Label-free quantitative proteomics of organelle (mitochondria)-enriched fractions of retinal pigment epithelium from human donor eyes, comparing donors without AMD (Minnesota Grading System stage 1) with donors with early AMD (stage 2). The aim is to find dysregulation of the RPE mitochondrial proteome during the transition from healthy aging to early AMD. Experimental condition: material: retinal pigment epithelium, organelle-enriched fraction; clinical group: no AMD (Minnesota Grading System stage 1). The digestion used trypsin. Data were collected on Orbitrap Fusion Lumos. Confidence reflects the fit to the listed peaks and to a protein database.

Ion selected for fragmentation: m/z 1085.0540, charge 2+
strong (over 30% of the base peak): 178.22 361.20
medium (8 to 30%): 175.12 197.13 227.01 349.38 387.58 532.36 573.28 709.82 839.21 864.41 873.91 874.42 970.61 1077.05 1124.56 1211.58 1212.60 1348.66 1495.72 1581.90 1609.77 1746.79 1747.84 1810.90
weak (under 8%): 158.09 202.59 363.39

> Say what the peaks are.
175.12: y1+ +R
361.20: y2+ +W
573.28: y4+ +PD
864.41: y6+ +YQ
1124.56: y8+ +FL
1211.58: y9+ +S
1348.66: y10+ +H
1495.72: y11+ +F
1609.77: y12+ +N
1746.79: y13+ +H
873.91: y13++
197.13: b2+ +VP
874.42: y13++ M+1

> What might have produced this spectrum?
VPLLHNFHSFLYQPDWR [secure, 99%]

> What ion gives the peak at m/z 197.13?
m/z 197.13 is b2+: the first 2 residues (VP), charge 1+.

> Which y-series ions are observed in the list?
y1, y2, y4, y6, y8, y9, y10, y11, y12 and y13.

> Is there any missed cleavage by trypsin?
No.

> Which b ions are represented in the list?
b2.